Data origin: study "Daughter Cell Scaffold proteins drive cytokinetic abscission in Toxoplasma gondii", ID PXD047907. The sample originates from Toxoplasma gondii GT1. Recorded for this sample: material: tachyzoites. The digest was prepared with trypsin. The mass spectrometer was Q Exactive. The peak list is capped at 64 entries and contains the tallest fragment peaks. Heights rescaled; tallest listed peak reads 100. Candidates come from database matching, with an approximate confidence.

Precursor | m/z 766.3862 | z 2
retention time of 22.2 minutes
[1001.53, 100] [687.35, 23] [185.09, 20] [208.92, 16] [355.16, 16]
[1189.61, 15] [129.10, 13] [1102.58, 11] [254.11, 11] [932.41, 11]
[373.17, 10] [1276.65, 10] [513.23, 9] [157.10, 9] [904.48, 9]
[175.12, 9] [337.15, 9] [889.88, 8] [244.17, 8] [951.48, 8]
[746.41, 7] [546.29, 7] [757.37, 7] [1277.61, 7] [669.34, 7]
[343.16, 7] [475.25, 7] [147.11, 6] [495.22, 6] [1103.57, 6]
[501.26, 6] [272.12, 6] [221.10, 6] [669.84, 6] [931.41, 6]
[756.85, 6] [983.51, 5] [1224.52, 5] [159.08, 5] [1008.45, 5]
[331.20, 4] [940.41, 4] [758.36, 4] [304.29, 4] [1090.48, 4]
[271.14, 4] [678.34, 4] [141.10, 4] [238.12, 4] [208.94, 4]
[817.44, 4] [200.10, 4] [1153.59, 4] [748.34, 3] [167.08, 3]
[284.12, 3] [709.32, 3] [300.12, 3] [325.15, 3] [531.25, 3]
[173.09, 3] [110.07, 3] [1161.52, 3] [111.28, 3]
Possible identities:
#1 ASPSSTPSASLAGSSPK (very high, 99%)
Mods: none
Precursor error: +3.4 ppm
Source protein: Zinc finger PHD-type domain-containing protein (TGGT1_271740, S7WCQ5)
Location: 1337-1353
Species: Toxoplasma gondii
Assignments: 129.10 (y1-H2O); 147.11 (y1); 157.10 (int SP-CO); 159.08 (b2); 167.08 (int SP-H2O); 185.09 (int SP); 238.12 (b3-H2O); 244.17 (y2); 254.11 (int SPS-H2O); 272.12 (int SPS); 325.15 (b4-H2O); 331.20 (y3); 343.16 (b4); 373.17 (int PSST); 475.25 (y5); 501.26 (y11++); 513.23 (b6-H2O); 531.25 (b6); 546.29 (y6); 678.34 (y15-H2O++); 687.35 (y15++); 746.41 (y8); 757.37 (p-H2O++); 817.44 (y9); 904.48 (y10); 983.51 (y11-H2O); 1001.53 (y11); 1102.58 (y12); 1189.61 (y13); 1276.65 (y14)